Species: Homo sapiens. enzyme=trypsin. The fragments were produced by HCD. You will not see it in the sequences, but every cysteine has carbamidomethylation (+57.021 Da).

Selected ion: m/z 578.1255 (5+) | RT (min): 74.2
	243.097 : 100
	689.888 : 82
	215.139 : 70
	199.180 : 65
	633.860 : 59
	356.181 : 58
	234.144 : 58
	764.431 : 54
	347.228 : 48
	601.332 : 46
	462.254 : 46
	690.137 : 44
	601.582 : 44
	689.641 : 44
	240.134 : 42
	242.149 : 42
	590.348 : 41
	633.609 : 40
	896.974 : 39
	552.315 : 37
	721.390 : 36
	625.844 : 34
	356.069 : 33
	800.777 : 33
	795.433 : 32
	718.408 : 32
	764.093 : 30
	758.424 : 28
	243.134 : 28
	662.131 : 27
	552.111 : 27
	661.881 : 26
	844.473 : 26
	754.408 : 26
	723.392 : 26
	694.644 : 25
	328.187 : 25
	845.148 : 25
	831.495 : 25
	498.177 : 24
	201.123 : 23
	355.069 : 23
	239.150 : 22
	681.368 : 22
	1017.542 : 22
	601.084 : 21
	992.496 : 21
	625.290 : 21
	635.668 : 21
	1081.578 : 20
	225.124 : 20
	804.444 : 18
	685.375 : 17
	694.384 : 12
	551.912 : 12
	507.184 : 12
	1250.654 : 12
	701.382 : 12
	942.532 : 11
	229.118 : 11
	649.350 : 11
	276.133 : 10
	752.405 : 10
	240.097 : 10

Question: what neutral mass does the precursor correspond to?
The neutral mass is 2885.591 Da, from (m/z − 1.00728) × 5.

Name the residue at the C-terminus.
The residue is lysine (K).

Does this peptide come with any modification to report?
Yes: acetylation on the N-terminus.

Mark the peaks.
243.097 b2 | 689.888 y11²⁺ | 215.139 int. EL-CO | 356.181 b3 | 234.144 y2 | 764.431 y19³⁺ M+1 | 347.228 y3 | 462.254 y4 | 242.149 int. IQ | 590.348 y5 | 896.974 y15²⁺ | 721.390 y18³⁺ | 625.844 y10²⁺ | 795.433 y13-NH3²⁺ | 718.408 y6 | 764.093 y19³⁺ | 243.134 int. EL | 844.473 y21³⁺ | 754.408 y12²⁺ | 328.187 a3 | 831.495 y7 | 201.123 int. LS | 681.368 y11-NH3²⁺ | 1017.542 y17²⁺ | 1081.578 y18²⁺ | 225.124 int. EL-H2O | 1250.654 y10 | 701.382 y6-NH3 | 942.532 y8-NH3 | 229.118 int. EV

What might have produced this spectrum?
(ac)-AELIQKKLQGEVEKYQQLQKDLSK (99%)

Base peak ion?
m/z 243.097 is labelled b2, which refers to the first 2 residues (AE), charge 1+.